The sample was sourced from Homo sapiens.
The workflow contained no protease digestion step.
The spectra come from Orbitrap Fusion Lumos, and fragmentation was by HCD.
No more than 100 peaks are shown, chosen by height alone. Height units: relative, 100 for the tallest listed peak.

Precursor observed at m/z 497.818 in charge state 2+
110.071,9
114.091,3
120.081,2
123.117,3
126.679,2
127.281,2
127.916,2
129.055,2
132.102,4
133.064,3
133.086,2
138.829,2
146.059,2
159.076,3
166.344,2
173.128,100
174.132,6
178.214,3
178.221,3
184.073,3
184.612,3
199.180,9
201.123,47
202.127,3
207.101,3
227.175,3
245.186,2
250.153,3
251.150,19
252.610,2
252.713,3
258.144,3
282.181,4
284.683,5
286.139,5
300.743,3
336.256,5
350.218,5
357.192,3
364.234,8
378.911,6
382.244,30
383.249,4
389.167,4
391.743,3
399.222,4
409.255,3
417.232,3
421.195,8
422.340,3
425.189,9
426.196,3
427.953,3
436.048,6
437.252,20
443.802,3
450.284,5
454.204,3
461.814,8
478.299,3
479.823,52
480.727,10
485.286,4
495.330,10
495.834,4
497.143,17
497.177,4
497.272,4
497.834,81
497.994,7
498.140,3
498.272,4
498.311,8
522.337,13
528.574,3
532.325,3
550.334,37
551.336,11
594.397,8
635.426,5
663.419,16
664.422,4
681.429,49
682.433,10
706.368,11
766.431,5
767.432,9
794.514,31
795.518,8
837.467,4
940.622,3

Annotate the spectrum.
110.07 Imm-H, 114.09 y1-H2O, 132.10 y1, 173.13 a2, 174.13 a2 iso1, 201.12 b2, 202.13 b2 iso1, 227.18 y2-H2O, 245.19 y2, 251.15 internal IH, 350.22 internal VIH, 364.23 y3-H2O, 382.24 y3, 383.25 y3 iso1, 437.25 internal SVIH, 495.33 y4, 594.40 y5, 663.42 y6-H2O, 664.42 y6-H2O iso1, 681.43 y6, 682.43 y6 iso1, 794.51 y7, 795.52 y7 iso1

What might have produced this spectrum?
1. SLISVIHLI, 99%

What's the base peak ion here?
m/z: 173.128 | Ion: a2 | Description: the first 2 residues (SL), charge 1+, minus CO